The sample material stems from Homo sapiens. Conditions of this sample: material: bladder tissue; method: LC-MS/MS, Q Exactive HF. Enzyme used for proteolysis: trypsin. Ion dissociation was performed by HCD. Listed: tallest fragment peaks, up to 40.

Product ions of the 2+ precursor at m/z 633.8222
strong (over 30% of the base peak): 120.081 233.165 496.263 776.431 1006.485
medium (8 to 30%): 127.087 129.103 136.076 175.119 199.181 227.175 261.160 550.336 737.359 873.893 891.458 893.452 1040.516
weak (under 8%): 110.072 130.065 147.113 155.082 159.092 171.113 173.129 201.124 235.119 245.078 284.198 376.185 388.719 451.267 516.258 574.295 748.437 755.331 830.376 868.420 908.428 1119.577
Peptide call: FIDDPEVYLR
Probability correct: 99%
Modified residues: none; Elemental formula: C59H87N13O18; Calculated mass: 1265.6292 Da; Matched intensity: 63%; Species: Homo sapiens; Precursor neutral mass: 1265.630 Da; Order not fixed by the main ion series: P5-E6, Y8-L9
Explained peaks: 120.081 [imm. F], 136.076 [imm. Y], 175.119 [y1], 233.165 [a2], 261.160 [b2], 376.185 [b3], 388.719 [y6++], 451.267 [y3], 550.336 [y4], 776.431 [y6], 891.458 [y7], 1006.485 [y8], 1119.577 [y9]